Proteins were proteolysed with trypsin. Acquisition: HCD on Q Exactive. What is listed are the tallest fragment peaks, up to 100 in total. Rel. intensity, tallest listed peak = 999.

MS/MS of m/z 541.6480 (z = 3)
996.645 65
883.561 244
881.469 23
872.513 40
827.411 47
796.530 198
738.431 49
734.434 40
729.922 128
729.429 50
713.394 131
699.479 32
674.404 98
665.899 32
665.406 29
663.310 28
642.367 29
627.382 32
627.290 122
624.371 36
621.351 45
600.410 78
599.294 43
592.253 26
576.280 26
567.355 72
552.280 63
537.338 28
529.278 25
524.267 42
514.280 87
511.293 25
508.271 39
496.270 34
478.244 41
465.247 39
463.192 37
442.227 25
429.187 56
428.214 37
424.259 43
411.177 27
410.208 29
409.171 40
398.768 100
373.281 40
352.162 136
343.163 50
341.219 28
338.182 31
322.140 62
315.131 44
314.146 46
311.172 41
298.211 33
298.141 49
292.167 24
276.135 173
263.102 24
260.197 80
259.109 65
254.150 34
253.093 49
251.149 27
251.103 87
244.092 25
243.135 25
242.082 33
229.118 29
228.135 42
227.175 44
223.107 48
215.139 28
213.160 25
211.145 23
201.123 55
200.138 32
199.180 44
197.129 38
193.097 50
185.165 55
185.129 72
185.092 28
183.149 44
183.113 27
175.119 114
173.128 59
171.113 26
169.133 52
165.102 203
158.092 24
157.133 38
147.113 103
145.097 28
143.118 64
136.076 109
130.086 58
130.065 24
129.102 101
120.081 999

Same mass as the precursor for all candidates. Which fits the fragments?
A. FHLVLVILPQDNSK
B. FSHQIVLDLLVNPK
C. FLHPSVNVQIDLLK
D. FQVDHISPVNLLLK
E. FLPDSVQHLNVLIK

Best fit: D

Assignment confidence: 99%
Peaks accounted for: 120.081 (imm F); 883.561 (y8); 796.530 (y7); 276.135 (b2); 352.162 (internal VDH); 627.290 (b5); 147.113 (y1); 129.102 (y1-H2O); 398.768 (y7++); 674.404 (y12++); 260.197 (y2); 600.410 (y5); 567.355 (y10++); 996.645 (y9); 259.109 (b2-NH3); 173.128 (internal IS-CO); 130.086 (y1-NH3); 201.123 (internal IS); 169.133 (internal PV-CO); 343.163 (internal QVD); 729.429 (y13-H2O++); 738.431 (y13++); 253.093 (internal DH); 827.411 (b7); 314.146 (b5++); 227.175 (internal LL); 199.180 (internal LL-CO); 599.294 (a5); 228.135 (internal QV); 311.172 (internal PVN); 373.281 (y3); 465.247 (internal VDHI); 197.129 (internal PV); 699.479 (y6); 200.138 (internal QV-CO); 338.182 (internal HIS); 537.338 (internal PVNLL); 341.219 (internal NLL); 185.092 (internal SP); 251.149 (internal HI); 183.113 (internal IS-H2O)